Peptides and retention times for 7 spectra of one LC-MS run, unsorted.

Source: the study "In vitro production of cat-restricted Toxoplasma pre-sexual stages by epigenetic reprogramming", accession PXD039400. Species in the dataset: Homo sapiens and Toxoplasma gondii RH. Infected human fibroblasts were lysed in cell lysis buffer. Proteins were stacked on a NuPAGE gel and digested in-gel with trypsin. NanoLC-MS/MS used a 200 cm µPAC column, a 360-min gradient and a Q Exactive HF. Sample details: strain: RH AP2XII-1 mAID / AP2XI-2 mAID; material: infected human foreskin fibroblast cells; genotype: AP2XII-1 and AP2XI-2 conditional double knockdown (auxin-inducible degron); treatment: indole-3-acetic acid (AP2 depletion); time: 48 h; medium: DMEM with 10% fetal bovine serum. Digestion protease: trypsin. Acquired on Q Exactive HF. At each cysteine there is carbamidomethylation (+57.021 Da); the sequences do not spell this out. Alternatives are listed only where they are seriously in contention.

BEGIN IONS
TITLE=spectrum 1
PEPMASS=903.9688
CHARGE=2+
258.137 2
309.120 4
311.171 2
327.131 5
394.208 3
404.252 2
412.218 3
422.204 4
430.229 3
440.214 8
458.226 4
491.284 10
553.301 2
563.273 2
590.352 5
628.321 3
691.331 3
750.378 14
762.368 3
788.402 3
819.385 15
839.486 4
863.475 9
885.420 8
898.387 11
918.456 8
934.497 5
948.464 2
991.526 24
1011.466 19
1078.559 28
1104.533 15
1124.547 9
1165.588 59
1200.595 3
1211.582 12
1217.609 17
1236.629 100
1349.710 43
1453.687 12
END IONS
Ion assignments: y4 404.25, y5 +S 491.28, y6 +V 590.35, y7 +C 750.38, y8 +L 863.48, y9 +A 934.50, y10 +G 991.53, y11 +S 1078.56, y12 +S 1165.59, y13 +A 1236.63, y14 +I 1349.71, b5 458.23, b4-H2O 327.13, b5-H2O 440.21, b6-H2O 553.30, a5 430.23
Call: EAGSLIASSGALCVSSGLK 99%
tR = 133.6 min

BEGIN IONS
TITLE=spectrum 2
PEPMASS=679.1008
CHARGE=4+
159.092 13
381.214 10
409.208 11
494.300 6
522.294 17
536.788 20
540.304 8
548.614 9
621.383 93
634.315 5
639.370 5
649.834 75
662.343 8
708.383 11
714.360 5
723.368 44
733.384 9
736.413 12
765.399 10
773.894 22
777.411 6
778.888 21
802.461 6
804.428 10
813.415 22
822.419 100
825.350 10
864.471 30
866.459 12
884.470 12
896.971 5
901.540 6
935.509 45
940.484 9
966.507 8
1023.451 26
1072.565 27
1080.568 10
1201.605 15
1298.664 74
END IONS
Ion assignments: y5 621.38, y6 +D 736.41, y7 +Q 864.47, y8 +A 935.51, y9 +H 1072.57, y9²⁺ 536.79, y10 +E 1201.61, y11 +P 1298.66, y11²⁺ 649.83, y12²⁺ +F 723.37, y13²⁺ +T 773.89, y14²⁺ +P 822.42, y14³⁺ 548.61, y16³⁺ +AW 634.32, b5 540.30, b6 +V 639.37, b9 +SSA 884.47, y12-H2O²⁺ 714.36, y14-H2O²⁺ 813.42, b4-H2O 409.21, b5-H2O 522.29, b9-H2O 866.46, imm. W 159.09
Call: EPSLIVSSAWPTFPEHAQDPVLHR 99%
tR = 206.3 min

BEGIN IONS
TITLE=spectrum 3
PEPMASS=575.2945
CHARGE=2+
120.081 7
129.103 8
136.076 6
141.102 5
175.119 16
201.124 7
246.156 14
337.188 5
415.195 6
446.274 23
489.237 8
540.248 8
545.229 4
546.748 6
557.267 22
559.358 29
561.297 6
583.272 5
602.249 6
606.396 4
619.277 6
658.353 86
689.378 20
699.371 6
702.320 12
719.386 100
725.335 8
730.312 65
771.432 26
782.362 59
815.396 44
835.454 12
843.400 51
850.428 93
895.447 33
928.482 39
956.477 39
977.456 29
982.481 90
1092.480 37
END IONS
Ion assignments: y1 +R 175.12, y2 +A 246.16, y4 +SL 446.27, y5 +L 559.36, y6 +C 719.39, y7 +M 850.43
Call: EGLMCLSLAR 99%
tR = 131.2 min

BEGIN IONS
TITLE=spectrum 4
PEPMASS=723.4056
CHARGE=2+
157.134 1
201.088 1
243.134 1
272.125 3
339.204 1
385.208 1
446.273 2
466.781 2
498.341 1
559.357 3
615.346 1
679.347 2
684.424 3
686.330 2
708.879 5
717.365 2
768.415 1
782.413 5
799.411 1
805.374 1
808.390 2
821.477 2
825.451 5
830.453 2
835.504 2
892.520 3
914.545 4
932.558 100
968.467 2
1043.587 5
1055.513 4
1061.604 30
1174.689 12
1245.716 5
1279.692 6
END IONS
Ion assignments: y4 446.27, y5 +L 559.36, y7 +LY 835.50, y8 +P 932.56, y8²⁺ 466.78, y9 +E 1061.60, y10 +L 1174.69, y11 +A 1245.72, b2 +EA 201.09, b3 +A 272.13, b4 +L 385.21, y8-H2O 914.55, y9-H2O 1043.59, internal LE 243.13
Call: EAALEPLYLSIAR 99%
tR = 200.2 min

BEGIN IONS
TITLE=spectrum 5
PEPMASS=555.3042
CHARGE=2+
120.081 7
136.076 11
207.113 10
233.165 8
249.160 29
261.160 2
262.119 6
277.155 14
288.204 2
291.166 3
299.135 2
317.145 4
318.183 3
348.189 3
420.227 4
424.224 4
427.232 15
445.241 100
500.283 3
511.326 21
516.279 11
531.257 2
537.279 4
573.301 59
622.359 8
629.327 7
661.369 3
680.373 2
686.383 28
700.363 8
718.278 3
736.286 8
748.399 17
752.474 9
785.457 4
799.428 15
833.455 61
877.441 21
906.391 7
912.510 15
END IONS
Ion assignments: y3 +SGK 291.17, y4 +G 348.19, y5 +P 445.24, y6 +A 516.28, y7 +G 573.30, y8 +I 686.38, y9 +F 833.46, b2 +YI 277.16, b3 +F 424.22, y5-H2O 427.23, a2 249.16, internal IF-CO 233.17, internal IF 261.16, internal PGSG 299.14, internal FIG 318.18, imm. F 120.08, imm. Y 136.08
Call: YIFIGAPGSGK 99%
tR = 89.5 min

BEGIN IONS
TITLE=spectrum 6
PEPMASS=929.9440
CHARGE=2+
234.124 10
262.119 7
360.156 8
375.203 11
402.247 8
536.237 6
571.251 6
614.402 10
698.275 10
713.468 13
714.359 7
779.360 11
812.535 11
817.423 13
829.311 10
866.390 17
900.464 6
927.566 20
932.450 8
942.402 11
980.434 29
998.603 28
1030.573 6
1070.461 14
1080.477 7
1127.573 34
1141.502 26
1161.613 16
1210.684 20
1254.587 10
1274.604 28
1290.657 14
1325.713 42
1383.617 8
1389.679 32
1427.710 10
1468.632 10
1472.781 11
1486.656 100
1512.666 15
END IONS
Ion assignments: y9 1030.57, y10 +M 1161.61, y11 +E 1290.66, y12 +H 1427.71, y12²⁺ 714.36, b7 698.28, b8 +M 829.31, b9 +L 942.40, b10 +Q 1070.46, b11 +A 1141.50, b11²⁺ 571.25, b12 +L 1254.59, b13 +E 1383.62, b14 +E 1512.67, y8-NH3 900.46
Call: DSASAHEMLQALEELSK 90%
Likely also present: NFLPDFFNSGSVEEMK, charge 2, m/z 930.93; its peaks: b2 262.12, b3 375.20, y4 536.24, y7 779.36, y8 866.39, y9 980.43, y13 1486.66
tR = 241.0 min

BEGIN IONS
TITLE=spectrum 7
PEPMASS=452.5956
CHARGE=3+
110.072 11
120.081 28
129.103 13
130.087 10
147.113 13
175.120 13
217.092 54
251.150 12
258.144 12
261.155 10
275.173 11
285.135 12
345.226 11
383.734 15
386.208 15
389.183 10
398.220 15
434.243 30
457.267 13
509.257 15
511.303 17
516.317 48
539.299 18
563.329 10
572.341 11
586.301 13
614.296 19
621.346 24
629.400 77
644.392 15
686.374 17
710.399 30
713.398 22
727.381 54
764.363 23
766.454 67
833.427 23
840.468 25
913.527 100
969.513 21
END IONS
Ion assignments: y1 +K 147.11, y2 +Q 275.17, y4 +LQ 516.32, y5 +L 629.40, y6 +H 766.45, y6²⁺ 383.73, y7 +F 913.53, y7²⁺ 457.27, b6 727.38, b7 +L 840.47, y1-H2O 129.10, y1-NH3 130.09, y2-NH3 258.14, y3-NH3 386.21, internal HL 251.15, internal FH 285.14, internal IFH 398.22, internal IFHL 511.30, imm. H 110.07, imm. F 120.08
Call: LSEIFHLLQQK 99%
tR = 165.7 min